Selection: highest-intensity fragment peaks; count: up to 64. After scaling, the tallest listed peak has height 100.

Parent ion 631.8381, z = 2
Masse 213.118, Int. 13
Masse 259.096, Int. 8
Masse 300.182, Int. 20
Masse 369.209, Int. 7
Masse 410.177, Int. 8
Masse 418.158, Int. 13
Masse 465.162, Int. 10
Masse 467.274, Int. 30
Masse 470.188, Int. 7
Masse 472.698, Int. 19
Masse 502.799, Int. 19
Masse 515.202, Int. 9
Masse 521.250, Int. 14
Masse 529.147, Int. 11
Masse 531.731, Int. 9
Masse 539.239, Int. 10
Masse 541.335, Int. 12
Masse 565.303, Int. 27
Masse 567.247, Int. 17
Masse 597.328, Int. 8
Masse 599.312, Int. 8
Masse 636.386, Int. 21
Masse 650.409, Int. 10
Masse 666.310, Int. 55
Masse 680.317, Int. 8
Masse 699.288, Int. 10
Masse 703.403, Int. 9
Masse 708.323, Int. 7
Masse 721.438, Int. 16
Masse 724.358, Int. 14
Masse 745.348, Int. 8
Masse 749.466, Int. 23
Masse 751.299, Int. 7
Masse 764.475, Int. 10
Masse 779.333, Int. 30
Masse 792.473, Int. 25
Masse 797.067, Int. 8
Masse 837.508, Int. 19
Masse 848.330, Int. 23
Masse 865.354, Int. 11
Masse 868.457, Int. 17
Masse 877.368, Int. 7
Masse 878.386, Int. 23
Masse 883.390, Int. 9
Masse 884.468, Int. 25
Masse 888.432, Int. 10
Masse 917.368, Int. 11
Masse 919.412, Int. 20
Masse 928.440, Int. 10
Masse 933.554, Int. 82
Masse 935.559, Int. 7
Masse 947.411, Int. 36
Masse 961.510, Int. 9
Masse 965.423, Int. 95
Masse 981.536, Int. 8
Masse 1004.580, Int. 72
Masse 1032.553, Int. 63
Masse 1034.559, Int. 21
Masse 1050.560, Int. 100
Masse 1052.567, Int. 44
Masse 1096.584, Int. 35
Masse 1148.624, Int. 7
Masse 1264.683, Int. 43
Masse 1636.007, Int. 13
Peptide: EEAPSLRPVAPP
Match probability: 75%
Observed mass: 1261.662 Da
Fragment annotation:
b2	259.096
y9++	467.274
y10++	502.799
b11-H2O++	565.303
y6	636.386
y7	749.466
y9	933.554
b9-H2O	961.510
y10	1004.580
b10-H2O	1032.553
b10	1050.560

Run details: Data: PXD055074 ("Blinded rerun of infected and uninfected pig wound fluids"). The sample comes from Sus scrofa domesticus. Recorded for this sample: material: wound fluid from dressing; time: 24 hours post infection (day 1); extract: endogenous peptides (30 kDa filtrate). The digestion used trypsin. Mass spectrometer: timsTOF HT.